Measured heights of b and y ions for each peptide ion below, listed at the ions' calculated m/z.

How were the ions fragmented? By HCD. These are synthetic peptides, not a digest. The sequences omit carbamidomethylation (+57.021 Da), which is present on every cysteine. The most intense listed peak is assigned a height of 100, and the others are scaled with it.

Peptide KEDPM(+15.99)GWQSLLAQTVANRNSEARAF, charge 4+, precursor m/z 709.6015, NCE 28
166.086: 18 y1
187.090: 1 b3++
237.123: 3 y2
373.172: 8 b3
430.684: 4 b7++
464.262: 5 y4
475.744: 3 y8++
494.713: 4 b8++
532.765: 5 y9++
538.229: 9 b9++
568.284: 18 y10++
593.304: 3 y5
594.771: 7 b10++
617.260: 5 b5
617.818: 23 y11++
651.313: 5 b11++
668.342: 42 y12++
674.281: 4 b6
686.832: 4 b12++
732.371: 58 y13++
750.861: 4 b13++
767.890: 100 y14++
794.379: 3 y7
824.432: 69 y15++
860.361: 7 b7
880.974: 14 y16++
924.490: 31 y17++
988.519: 8 y18++
1075.451: 7 b9
1183.587: 14 y21++
1188.535: 7 b10

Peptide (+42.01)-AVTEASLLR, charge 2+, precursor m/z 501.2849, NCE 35
175.119: 32 y1
213.123: 34 b2
288.203: 12 y2
314.171: 10 b3
395.227: 2 y7++
401.287: 8 y3
443.214: 3 b4
488.319: 36 y4
559.356: 100 y5
688.399: 69 y6
789.446: 88 y7
888.515: 5 y8

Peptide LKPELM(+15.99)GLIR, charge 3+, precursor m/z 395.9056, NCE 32
175.119: 35 y1
242.186: 9 b2
288.203: 32 y2
303.176: 2 y5++
339.239: 2 b3
359.718: 1 y6++
401.287: 12 y3
458.309: 100 y4
468.282: 16 b4
472.765: 17 y8++
506.299: 2 b9++
536.813: 9 y9++
581.366: 4 b5
605.344: 16 y5
718.428: 14 y6
847.471: 12 y7
944.523: 6 y8